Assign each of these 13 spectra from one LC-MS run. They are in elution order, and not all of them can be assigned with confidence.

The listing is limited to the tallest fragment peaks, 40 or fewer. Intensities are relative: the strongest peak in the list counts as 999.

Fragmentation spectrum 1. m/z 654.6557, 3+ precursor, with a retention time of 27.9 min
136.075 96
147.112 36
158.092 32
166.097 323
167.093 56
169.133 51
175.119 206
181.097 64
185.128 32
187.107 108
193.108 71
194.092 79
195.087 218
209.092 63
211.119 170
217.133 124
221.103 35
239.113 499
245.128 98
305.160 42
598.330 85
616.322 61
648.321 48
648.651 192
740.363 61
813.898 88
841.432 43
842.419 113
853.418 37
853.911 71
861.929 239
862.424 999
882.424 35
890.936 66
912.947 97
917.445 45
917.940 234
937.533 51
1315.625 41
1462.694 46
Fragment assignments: y13^2 (862.424), b2 (239.113), y1 (175.119), prec-H2O^3 (648.651), a2 (211.119), internal-PF-CO (217.133), y6 (842.419), internal-PF (245.128), y14^2 (912.947), imm. Y (136.075), y12^2 (813.898), y13-NH3^2 (853.911), y11^2 (740.363), y4 (616.322), y11-NH3 (1462.694), y2-NH3 (305.160), y10-NH3 (1315.625), b2-H2O (221.103), y1-NH3 (158.092)
Plausible peptides: {"HTPFFNGYRPQ(deam)FFFR": "uncertain", "HTPFFN(deam)GYRPQFFFR": "outside chance"}
Same sequence; the site is what is uncertain.

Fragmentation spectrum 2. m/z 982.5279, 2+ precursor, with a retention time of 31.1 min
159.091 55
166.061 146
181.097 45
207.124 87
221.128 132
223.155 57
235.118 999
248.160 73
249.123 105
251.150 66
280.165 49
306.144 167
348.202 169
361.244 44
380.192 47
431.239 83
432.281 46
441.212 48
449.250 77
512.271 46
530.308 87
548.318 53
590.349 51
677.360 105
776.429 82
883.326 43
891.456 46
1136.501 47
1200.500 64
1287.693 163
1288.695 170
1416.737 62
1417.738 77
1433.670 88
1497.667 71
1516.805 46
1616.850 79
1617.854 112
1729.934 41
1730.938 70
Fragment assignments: b2 (235.118), y12 M+1 (1288.695), b3 (348.202), y12 (1287.693), y15 M+1 (1617.854), b6 (677.360), b5-H2O (530.308), a2 (207.124), b4-H2O (431.239), y7 (776.429), y15 (1616.850), y13 M+1 (1417.738), b4 (449.250), y2 (248.160), y16 M+1 (1730.938), internal-HI (251.150), y13 (1416.737), internal-HI-CO (223.155), imm. W (159.091), b5 (548.318), y6 (590.349), y8 (891.456), internal-PTVVD (512.271), y4 (432.281), y3 (361.244), y16 (1729.934)
Plausible peptides: {"PHITVEPTVVDWSAALTK": "secure"}

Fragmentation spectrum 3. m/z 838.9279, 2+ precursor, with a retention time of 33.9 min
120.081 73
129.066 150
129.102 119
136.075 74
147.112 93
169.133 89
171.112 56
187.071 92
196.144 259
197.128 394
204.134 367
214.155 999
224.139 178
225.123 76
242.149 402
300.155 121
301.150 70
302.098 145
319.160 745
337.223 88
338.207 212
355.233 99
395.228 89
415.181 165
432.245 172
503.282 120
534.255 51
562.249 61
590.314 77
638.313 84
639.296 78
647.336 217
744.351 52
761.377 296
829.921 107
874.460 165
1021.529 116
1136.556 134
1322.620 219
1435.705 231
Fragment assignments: a2 (214.155), y3 (319.160), b2 (242.149), y2 (204.134), y8 (761.377), y14 (1435.705), y13 (1322.620), y7 (647.336), b3-NH3 (338.207), b2-H2O (224.139), y4 (432.245), y9 (874.460), internal-LGED (415.181), internal-GED (302.098), y11 (1136.556), internal-LGE (300.155), y5 (503.282), y1-H2O (129.102), y10 (1021.529), prec-H2O^2 (829.921), b3 (355.233), y1 (147.112), internal-GE (187.071), b4-NH3 (395.228), b3-H2O (337.223), b6-H2O (638.313), b6-NH3 (639.296), y6 (590.314), b2-NH3 (225.123), imm. F (120.081), y3-H2O (301.150), internal-LG (171.112), y8-NH3 (744.351)
Plausible peptides: {"QILGEDFLNGSAIN(deam)GK": "secure"}

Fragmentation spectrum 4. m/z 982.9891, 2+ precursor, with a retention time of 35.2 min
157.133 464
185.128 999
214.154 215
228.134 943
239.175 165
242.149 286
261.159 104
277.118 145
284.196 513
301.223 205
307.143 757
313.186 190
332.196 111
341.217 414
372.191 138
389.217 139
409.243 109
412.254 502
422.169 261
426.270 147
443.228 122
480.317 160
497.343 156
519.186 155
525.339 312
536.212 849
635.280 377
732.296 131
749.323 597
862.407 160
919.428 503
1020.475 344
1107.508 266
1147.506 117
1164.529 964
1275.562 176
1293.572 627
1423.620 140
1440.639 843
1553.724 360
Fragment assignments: b2 (185.128), y11 (1164.529), internal-VQ (228.134), y4 (536.212), y13 (1440.639), y2 (307.143), y12 (1293.572), y6 (749.323), b3 (284.196), y8 (919.428), b4 (412.254), a2 (157.133), internal-LVQ (341.217), y5 (635.280), y14 (1553.724), y9 (1020.475), b5 (525.339), internal-QL (242.149), y10 (1107.508), y3 (422.169), internal-QL-CO (214.154), y12-H2O (1275.562), y7 (862.407), a5 (497.343), y4-NH3 (519.186), internal-FE (277.118), y13-NH3 (1423.620), internal-QLF (389.217), y6-NH3 (732.296), y11-NH3 (1147.506), internal-LF (261.159)
Plausible peptides: {"ALVQLFEGSTGLNVNDC(cam)K": "favoured"}

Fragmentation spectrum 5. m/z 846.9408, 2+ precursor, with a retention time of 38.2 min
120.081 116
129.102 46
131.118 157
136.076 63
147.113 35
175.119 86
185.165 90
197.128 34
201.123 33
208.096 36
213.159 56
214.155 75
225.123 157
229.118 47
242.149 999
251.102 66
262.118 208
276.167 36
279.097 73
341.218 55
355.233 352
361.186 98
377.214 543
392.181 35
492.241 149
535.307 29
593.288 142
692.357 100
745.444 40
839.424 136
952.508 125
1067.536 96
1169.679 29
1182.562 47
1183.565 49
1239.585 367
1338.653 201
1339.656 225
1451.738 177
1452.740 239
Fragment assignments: b2 (242.149), y3 (377.214), y11 (1239.585), b3 (355.233), y13 M+1 (1452.740), y12 M+1 (1339.656), y12 (1338.653), y13 (1451.738), b2-NH3 (225.123), y4 (492.241), y5 (593.288), y7 (839.424), y8 (952.508), imm. F (120.081), y6 (692.357), y9 (1067.536), internal-LV-CO (185.165), y1 (175.119), a2 (214.155), internal-LV (213.159), internal-QLV (341.218), y10 M+1 (1183.565), y10 (1182.562), internal-DL (229.118), y2 (276.167), internal-VT (201.123)
Plausible peptides: {"IQLVGDDLFVTN(deam)TTR": "secure"}

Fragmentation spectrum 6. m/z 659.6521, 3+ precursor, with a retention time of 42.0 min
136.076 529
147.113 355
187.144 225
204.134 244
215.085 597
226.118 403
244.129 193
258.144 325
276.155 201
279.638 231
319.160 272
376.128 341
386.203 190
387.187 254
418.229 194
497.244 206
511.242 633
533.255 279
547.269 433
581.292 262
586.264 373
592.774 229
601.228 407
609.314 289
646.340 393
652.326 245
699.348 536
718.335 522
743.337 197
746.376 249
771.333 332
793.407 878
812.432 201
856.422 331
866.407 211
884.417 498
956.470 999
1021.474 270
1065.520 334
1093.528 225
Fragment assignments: y7 (956.470), y6 (793.407), b9^2 (511.242), a2 (215.085), imm. Y (136.076), b8 (884.417), y8^2 (547.269), b5 (601.228), y5 (646.340), y1 (147.113), b7 (771.333), a8 (856.422), y2-H2O (258.144), y4 (533.255), b9 (1021.474), y3-NH3 (387.187), y12^2 (746.376), b10^2 (592.774), y8 (1093.528), b8-H2O (866.407), y2 (276.155), a7 (743.337), internal-DK (244.129), y3-H2O (386.203)
Plausible peptides: {"C(pyrocam)VDKDGILHYFLEQEK": "favoured"}

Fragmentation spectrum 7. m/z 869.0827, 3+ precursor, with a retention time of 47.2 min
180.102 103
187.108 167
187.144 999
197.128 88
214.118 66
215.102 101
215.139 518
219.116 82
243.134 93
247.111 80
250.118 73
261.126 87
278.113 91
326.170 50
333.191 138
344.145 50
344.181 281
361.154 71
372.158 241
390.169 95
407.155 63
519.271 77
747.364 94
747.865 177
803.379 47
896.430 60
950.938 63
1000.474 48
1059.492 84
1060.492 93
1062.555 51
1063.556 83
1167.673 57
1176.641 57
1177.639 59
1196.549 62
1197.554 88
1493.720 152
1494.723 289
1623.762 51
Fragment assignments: a2 (187.144), b2 (215.139), y11 M+1 (1494.723), b3 (344.181), internal-EIM(ox)-H2O (372.158), y11^2 M+1 (747.865), internal-VN(deam)-CO (187.108), y11 (1493.720), y2 (333.191), internal-VN(deam) (215.102), internal-EIM(ox) (390.169), y11^2 (747.364), internal-IE (243.134), y7 M+1 (1060.492), b2-H2O (197.128), y8 M+1 (1197.554), internal-IM(ox) (261.126), y7 (1059.492), internal-M(ox)V-CO (219.116), internal-M(ox)V (247.111), y3 (519.271), y14^2 (950.938), y8 (1196.549), y6 (896.430), b3-H2O (326.170), y12-NH3^2 (803.379)
Plausible peptides: {"TIEIM(ox)VN(deam)YEPSLHYFTEWWK with an M+2 precursor": "favoured", "TIEIM(ox)VNYEPSLHYFTEWWK with an M+3 precursor": "outside chance"}
The extra dalton could be deamidation or an isotope peak.

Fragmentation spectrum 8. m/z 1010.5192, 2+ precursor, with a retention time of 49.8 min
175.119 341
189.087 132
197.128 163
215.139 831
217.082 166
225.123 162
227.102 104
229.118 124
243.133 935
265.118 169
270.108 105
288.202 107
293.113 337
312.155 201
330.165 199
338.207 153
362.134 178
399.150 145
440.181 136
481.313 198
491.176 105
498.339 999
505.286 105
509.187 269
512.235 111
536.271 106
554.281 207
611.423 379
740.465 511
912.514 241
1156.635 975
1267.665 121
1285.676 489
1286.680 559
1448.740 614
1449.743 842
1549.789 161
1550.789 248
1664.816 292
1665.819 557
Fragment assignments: y4 (498.339), y10 (1156.635), b2 (243.133), y12 M+1 (1449.743), a2 (215.139), y12 (1448.740), y11 M+1 (1286.680), y14 M+1 (1665.819), y6 (740.465), y11 (1285.676), y5 (611.423), y1 (175.119), internal-YE (293.113), y14 (1664.816), internal-N(deam)TYE (509.187), y13 M+1 (1550.789), y8 (912.514), b5-H2O (554.281), internal-LN(deam)T-H2O (312.155), internal-LN(deam)T (330.165), y4-NH3 (481.313), internal-TY (265.118), internal-N(deam)T (217.082), b2-H2O (225.123), y13 (1549.789), b3-H2O (338.207), internal-PGDE (399.150), internal-YEF (440.181), internal-N(deam)T-CO (189.087), internal-LN(deam) (229.118), y11-H2O (1267.665), internal-PGDEI (512.235), y2 (288.202), internal-PGD (270.108), y9^2 (505.286)
Plausible peptides: {"ELLN(deam)TYEFPGDEIPIIR": "secure"}

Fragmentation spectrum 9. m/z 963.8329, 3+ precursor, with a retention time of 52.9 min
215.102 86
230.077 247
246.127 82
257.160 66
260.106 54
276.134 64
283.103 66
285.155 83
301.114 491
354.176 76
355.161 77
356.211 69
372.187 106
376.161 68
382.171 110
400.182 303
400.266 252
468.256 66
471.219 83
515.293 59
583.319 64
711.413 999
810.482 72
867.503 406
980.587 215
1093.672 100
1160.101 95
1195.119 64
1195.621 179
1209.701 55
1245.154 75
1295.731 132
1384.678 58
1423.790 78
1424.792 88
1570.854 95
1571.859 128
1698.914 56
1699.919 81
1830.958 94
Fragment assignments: y6 (711.413), internal-DGGA (301.114), y8 (867.503), b5 (400.182), y3 (400.266), internal-DGG (230.077), y9 (980.587), y21^2 M+1 (1195.621), y12 (1295.731), y14 M+1 (1571.859), b5-H2O (382.171), a5 (372.187), y10 (1093.672), y14 (1570.854), y13 M+1 (1424.792), b2 (215.102), internal-VAN (285.155), y15 M+1 (1699.919), y13 (1423.790), y7 (810.482), y6^2 (356.211), internal-NNF (376.161), internal-PVDR (468.256), internal-QF (276.134), y21^2 (1195.119), y4 (515.293), y15 (1698.914), internal-MQ (260.106)
Plausible peptides: {"VDGGAVANNFLMQFQSDILGVPVDRPK with an M+2 precursor": "outside chance", "VDGGAVAN(deam)NFLMQFQSDILGVPVDRPK with an M+1 precursor": "outside chance", "VDGGAVANN(deam)FLMQFQSDILGVPVDRPK with an M+1 precursor": "outside chance", "VDGGAVANNFLMQ(deam)FQSDILGVPVDRPK with an M+1 precursor": "outside chance"}
The extra dalton could be deamidation or an isotope peak.

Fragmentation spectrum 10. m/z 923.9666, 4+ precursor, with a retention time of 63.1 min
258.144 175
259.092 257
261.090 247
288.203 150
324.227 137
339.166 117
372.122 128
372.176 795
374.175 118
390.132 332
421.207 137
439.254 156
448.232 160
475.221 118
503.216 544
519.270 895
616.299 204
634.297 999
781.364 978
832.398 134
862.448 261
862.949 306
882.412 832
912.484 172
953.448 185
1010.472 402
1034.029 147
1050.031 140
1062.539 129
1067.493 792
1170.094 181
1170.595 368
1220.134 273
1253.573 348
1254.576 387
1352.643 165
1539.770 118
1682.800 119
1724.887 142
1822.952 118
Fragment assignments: y5 (634.297), y6 (781.364), y4 (519.270), y7 (882.412), b3 (372.176), y10 (1067.493), b4 (503.216), y9 (1010.472), y11 M+1 (1254.576), b20^2 M+1 (1170.595), y11 (1253.573), internal-EEM (390.132), internal-EE (259.092), internal-EM (261.090), b5 (616.299), y8 (953.448), b20^2 (1170.094), y12 (1352.643), y3 (448.232), internal-PIID (439.254), y2 (288.203), internal-LPI (324.227), y15-H2O^2 (832.398), internal-EEM-H2O (372.122), internal-EML (374.175), a4 (475.221)
Plausible peptides: {"IEEMLPIIDKLDEIGYHSLEVWGGATFDAC(cam)LR with an M+2 precursor": "probable"}

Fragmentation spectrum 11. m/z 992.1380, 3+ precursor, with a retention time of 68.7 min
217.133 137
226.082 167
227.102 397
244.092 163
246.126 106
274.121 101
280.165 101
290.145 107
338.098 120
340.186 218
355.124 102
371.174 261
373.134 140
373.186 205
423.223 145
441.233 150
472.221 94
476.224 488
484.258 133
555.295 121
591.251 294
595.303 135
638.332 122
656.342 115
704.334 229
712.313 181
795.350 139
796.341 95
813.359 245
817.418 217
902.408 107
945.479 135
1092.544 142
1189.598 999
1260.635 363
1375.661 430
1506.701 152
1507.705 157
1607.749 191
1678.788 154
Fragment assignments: y9 (1189.598), y3 (476.224), y11 (1375.661), internal-EP (227.102), y10 (1260.635), y4 (591.251), internal-PLC(cam) (371.174), y5 (704.334), y6 (817.418), internal-PFQ (373.186), y13 (1607.749), b2-H2O (226.082), b2 (244.092), y12 M+1 (1507.705), y14 (1678.788), y12 (1506.701), y8 (1092.544), b3 (373.134), y7 (945.479), y9^2 (595.303), internal-IPLC(cam) (484.258), internal-PLC(cam)IA (555.295), internal-PLC(cam)IAT (656.342), y2 (290.145), internal-LC(cam)-CO (246.126), b3-H2O (355.124), internal-LC(cam) (274.121)
Plausible peptides: {"ENEPDIIPLC(cam)IATMDAPFQLLDWDR with an M+2 precursor": "probable"}

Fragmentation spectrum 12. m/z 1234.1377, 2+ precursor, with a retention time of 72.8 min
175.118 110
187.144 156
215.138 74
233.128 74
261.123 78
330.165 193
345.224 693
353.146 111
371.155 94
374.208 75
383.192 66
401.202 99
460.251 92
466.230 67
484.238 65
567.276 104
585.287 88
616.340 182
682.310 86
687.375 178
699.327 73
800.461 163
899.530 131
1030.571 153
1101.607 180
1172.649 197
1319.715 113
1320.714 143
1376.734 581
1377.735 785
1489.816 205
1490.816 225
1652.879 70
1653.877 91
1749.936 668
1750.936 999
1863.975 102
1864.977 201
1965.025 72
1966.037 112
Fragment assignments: y17 M+1 (1750.936), y14 M+1 (1377.735), y3 (345.224), y17 (1749.936), y14 (1376.734), y15 M+1 (1490.816), y15 (1489.816), y18 M+1 (1864.977), y12 (1172.649), b3 (330.165), y6 (616.340), y11 (1101.607), y7 (687.375), y8 (800.461), a2 (187.144), y10 (1030.571), y13 M+1 (1320.714), y9 (899.530), y13 (1319.715), y19 M+1 (1966.037), y1 (175.118), y18 (1863.975), b4 (401.202), y4 (460.251), y16 M+1 (1653.877), b6-H2O (585.287), internal-PY (261.123), internal-PYL (374.208), internal-PY-CO (233.128), b2 (215.138), b7-H2O (699.327), y19 (1965.025), y16 (1652.879), b4-H2O (383.192), b5-H2O (484.238)
Plausible peptides: {"TIDATTNPYLGFAAMVLAGVDGIR with an M+1 precursor": "secure"}

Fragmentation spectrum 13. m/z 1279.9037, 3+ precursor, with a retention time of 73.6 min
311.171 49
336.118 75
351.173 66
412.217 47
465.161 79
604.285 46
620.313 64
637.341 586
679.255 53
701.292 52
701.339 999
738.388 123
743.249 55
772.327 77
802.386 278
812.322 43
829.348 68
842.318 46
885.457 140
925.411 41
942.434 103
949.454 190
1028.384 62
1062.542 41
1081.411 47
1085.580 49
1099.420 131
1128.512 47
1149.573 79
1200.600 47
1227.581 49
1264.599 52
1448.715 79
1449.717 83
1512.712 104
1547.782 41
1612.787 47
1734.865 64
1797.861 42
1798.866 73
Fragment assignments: no ion series assigned
Plausible peptides: none found

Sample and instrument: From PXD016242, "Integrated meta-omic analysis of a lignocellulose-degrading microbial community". Recorded for this sample: organism: SEM1b microbial consortium (Ruminiclostridium thermocellum, Coprothermobacter proteolyticus, Methanothermobacter thermautotrophicus and others); material: cells from culture; medium: spruce cellulose medium; time: 18 h. Enzyme: trypsin. Instrument = Q Exactive; fragmentation = HCD.